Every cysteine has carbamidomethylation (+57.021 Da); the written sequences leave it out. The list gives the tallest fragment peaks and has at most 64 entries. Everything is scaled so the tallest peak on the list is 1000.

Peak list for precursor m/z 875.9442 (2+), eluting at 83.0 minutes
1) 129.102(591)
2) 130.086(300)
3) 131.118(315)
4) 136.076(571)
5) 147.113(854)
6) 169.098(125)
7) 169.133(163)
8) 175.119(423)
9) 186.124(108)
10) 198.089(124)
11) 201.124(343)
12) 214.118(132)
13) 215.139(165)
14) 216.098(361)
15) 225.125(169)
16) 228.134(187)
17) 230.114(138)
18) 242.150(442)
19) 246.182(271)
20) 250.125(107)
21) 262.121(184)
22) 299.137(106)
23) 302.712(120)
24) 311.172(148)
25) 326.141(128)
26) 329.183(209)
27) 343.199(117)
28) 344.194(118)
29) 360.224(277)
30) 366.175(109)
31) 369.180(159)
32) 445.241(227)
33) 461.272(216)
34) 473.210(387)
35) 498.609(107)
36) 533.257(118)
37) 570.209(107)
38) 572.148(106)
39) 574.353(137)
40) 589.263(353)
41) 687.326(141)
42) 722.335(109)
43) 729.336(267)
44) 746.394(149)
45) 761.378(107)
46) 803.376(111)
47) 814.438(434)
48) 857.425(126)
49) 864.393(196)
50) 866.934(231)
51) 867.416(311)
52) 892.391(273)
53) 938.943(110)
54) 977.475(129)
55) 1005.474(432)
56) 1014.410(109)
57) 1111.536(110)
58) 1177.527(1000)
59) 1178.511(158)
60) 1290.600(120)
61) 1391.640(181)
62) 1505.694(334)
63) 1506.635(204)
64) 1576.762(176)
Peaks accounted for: y1 at 147.113; y2 at 246.182; y3 at 360.224; y4 at 461.272; y5 at 574.353; y7 at 746.394; b4 at 473.210; b6 at 729.336; b7 at 892.391; b8 at 1005.474; b10 at 1177.527; b10(2+) at 589.263; b11 at 1290.600; b12 at 1391.640; b13 at 1505.694; y1-H2O at 129.102; y1-NH3 at 130.086; y3-NH3 at 343.199; b12-H2O(2+) at 687.326; a7 at 864.393; a8 at 977.475; precursor-H2O(2+) at 866.934; precursor-NH3(2+) at 867.416; internal-NV-CO at 186.124; internal-TN-H2O at 198.089; internal-NV at 214.118; internal-LT at 215.139; internal-TN at 216.098; internal-LTN-H2O at 311.172; internal-LTN at 329.183; Imm-Y at 136.076
Sequences that fit:
- SRNDQQYLGDLTNVK [confident]
Mods: none
Monoisotopic mass: 1749.8646 Da
Mass error: +5.3 ppm
Bond coverage: 9 of 14
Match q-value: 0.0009
Neutral mass: 1749.874 Da
Stretches of unproven order: S1-D4, G9-D10

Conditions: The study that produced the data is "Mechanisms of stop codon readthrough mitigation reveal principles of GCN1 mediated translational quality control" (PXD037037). Species in the dataset: Caenorhabditis elegans and Homo sapiens. The protein sample was treated with trypsin for digestion. Which instrument and fragmentation? Q Exactive HF and HCD.